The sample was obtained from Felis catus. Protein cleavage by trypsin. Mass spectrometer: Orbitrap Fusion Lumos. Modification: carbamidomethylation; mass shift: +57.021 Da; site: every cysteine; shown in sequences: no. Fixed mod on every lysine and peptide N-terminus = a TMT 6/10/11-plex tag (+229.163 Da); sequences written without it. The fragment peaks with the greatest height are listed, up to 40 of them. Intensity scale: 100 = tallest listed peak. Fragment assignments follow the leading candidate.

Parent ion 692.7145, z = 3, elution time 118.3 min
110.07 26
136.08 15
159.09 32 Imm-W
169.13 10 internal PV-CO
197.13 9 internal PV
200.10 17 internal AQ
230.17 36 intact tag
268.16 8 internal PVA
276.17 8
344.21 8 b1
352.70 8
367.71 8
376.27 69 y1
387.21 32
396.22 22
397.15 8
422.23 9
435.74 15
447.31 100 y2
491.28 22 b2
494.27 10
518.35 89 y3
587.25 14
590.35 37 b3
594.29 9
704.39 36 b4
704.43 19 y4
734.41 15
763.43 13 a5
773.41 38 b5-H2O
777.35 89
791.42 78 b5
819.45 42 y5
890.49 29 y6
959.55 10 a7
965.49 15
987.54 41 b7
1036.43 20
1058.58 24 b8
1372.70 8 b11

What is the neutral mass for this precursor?
Multiplying (m/z − 1.00728) by 3 gives a neutral mass of 2075.122 Da.

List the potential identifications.
NFVNSPVAQADWAAK (99%)

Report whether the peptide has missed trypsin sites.
Count: 0.